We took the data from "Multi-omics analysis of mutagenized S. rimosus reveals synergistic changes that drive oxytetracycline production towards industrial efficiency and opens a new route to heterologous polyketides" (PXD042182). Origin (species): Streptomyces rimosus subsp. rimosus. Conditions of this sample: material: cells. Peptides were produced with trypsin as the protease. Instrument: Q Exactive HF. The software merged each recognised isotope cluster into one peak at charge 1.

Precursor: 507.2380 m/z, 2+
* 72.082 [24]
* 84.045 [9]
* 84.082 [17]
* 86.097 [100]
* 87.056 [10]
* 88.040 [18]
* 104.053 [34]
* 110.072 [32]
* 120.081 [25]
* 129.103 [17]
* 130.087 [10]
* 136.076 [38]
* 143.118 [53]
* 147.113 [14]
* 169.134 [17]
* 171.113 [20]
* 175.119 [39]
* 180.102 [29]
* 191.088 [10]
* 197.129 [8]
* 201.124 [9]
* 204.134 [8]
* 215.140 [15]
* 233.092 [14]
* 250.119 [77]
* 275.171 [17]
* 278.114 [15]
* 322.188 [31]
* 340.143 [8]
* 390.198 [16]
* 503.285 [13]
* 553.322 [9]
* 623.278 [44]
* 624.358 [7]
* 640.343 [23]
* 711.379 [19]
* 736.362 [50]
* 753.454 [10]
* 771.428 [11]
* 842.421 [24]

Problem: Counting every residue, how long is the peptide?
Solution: Number of residues: 8.

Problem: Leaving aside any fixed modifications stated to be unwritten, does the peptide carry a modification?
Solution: No.

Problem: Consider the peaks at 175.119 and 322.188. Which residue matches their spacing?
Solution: The residue matching the gap of 147.069 is phenylalanine (F), residue mass 147.068.

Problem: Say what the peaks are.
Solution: 84.045 (imm(E-H2O)); 86.097 (imm(L/I)); 87.056 (a1); 88.040 (imm(D)); 120.081 (imm(F)); 136.076 (imm(Y)); 175.119 (y1); 250.119 (a2); 278.114 (b2); 322.188 (y2); 623.278 (y5); 736.362 (y6)

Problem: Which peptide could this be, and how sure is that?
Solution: NYIDGEFR
Chance of being right: 0.95

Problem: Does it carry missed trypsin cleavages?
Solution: No missed cleavages.